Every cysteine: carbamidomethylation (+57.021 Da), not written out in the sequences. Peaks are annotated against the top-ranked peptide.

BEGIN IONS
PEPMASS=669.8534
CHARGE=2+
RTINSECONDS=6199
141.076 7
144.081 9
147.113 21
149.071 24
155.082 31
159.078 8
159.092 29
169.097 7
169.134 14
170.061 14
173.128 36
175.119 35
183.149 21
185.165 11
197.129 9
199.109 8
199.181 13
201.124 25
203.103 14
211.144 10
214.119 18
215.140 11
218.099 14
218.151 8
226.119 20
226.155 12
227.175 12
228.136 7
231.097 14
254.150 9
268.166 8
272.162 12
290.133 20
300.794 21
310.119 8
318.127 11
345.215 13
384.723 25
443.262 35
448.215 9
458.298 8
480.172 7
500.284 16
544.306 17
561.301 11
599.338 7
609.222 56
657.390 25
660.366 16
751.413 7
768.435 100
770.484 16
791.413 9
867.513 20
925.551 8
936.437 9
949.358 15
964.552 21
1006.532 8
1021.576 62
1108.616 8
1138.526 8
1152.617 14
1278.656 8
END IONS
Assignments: 175.119 y1 +R; 768.435 y7; 384.723 y7^2; 964.552 y9 +PV; 1021.576 y10 +G; 1152.617 y11 +M; 318.127 b2 +WM; 751.413 y7-NH3; 290.133 a2; 254.150 internal GPV; 159.092 imm. W
Best hit: WMGPVPPTLNAR
Estimated confidence: 99%
PTMs: none
Theoretical neutral mass: 1337.6914 Da
Precursor mass error: +0.6 ppm
Explained intensity: 30%
Bond coverage: 5 of 11
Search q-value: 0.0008
Species: Rattus norvegicus
Observed mass: 1337.692 Da

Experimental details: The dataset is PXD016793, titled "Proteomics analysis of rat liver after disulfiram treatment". The origin of the sample is Rattus norvegicus. Experimental condition: strain: Sprague-Dawley; material: liver; treatment: none (standard diet alone); dose: 0 mg/kg body weight; medium: standard diet; time: 12 weeks. The protein sample was treated with trypsin for digestion. Instrument: Q Exactive (fragmentation by HCD).